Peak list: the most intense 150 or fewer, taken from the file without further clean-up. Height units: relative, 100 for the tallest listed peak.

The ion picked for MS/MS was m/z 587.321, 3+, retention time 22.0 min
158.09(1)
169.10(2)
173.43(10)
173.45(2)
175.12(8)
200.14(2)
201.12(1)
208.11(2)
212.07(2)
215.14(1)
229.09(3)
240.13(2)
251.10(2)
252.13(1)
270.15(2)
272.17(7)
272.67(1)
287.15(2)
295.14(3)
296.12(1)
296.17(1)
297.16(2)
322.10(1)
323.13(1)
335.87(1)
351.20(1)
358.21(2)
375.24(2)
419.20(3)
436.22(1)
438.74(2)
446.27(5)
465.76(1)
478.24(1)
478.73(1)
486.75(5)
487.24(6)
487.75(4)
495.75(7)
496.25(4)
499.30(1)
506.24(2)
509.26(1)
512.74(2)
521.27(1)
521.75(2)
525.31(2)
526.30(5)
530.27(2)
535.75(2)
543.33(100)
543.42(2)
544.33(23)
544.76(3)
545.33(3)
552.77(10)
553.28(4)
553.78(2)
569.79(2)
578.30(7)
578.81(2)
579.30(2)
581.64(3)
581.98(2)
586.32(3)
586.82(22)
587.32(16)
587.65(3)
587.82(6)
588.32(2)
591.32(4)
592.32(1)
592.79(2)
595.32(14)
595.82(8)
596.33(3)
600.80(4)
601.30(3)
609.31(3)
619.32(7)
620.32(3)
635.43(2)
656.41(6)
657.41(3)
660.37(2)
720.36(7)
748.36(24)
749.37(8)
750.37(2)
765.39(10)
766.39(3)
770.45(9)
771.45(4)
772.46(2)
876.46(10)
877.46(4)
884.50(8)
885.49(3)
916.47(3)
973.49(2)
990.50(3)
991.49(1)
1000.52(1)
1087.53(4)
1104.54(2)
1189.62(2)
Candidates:
1. FRDSLEKNNIPATVR 0.99
Calculated mass: 1758.9377 Da
Explained intensity: 65%
Bonds covered: 11 of 14
Protein: Probable dual-specificity RNA methyltransferase RlmN (rlmN, Q182S0)
Taxon: Clostridioides difficile
Order not shown by the fragments: F1-D3, T13-V14
Peak identities:
ion	m/z
y1	175.12
y3	375.24
y4	446.27
y5	543.33
y5++	272.17
y6	656.41
y7	770.45
y8	884.50
b3	419.20
b4	506.24
b5	619.32
b6	748.36
b7	876.46
b7++	438.74
b8	990.50
b8++	495.75
b9	1104.54
b9++	552.77
b10++	609.31
y1-NH3	158.09
y3-NH3	358.21
y5-H2O	525.31
y5-NH3	526.30
b2-NH3	287.15
b8-NH3	973.49
b8-H2O++	486.75
b8-NH3++	487.24
b9-NH3	1087.53
b10-NH3++	600.80
a5	591.32
a6	720.36
precursor-NH3+++	581.64
precursor+++	587.32
int. PA	169.10
int. SL	201.12
int. NN	229.09
int. PAT-H2O	252.13
int. PAT	270.15
y5++ isotope	272.67
b8-NH3++ isotope	487.75
b8++ isotope	496.25
b9++ isotope	553.28
b9++ 2nd isotope	553.78
precursor-NH3+++ isotope	581.98
precursor+++ isotope	587.65
b10-NH3++ isotope	601.30
b5 isotope	620.32
y6 isotope	657.41
b6 isotope	749.37
b6 2nd isotope	750.37
y7 isotope	771.45
b7 isotope	877.46
b8 isotope	991.49

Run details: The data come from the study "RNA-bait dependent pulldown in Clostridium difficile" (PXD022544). Taxon: Clostridioides difficile 630. The sample: strain: 630; material: cell lysate; extract: RNA-bait pull-down eluate (streptavidin beads). Proteolysis was carried out with trypsin. The spectra come from Orbitrap Fusion, and fragmentation was by HCD.